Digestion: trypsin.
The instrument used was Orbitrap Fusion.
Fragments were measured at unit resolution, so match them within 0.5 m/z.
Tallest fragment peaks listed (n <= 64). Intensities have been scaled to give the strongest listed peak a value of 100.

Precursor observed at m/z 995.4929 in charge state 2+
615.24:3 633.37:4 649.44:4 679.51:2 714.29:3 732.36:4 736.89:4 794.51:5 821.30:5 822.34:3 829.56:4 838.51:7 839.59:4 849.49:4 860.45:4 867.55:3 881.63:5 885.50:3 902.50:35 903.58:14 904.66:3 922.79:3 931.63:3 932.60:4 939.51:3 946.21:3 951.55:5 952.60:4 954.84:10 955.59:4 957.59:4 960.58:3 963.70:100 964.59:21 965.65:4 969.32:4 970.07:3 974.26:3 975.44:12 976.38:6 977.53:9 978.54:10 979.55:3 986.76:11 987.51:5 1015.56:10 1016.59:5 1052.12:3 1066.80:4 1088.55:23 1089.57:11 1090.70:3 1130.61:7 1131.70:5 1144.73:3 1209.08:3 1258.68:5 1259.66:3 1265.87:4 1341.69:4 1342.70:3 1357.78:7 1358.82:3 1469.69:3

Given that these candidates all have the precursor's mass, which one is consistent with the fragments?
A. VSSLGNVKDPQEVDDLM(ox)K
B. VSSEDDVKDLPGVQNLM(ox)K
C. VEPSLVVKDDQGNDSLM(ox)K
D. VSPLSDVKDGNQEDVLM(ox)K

B = VSSEDDVKDLPGVQNLM(ox)K.

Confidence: 99%
Marked peaks: 615.24 b6-18, 633.37 b6, 649.44 y5, 714.29 b7-18, 732.36 b7, 736.89 y13^2, 860.45 b8, 885.50 y8-17, 902.50 y8, 903.58 y8 isotope, 975.44 b9, 976.38 b9 isotope, 986.76 precursor-18^2, 1015.56 y9, 1016.59 y9 isotope, 1088.55 b10, 1089.57 b10 isotope, 1130.61 y10, 1131.70 y10 isotope, 1258.68 y11, 1259.66 y11 isotope, 1341.69 b13, 1342.70 b13 isotope, 1357.78 y12, 1358.82 y12 isotope, 1469.69 b14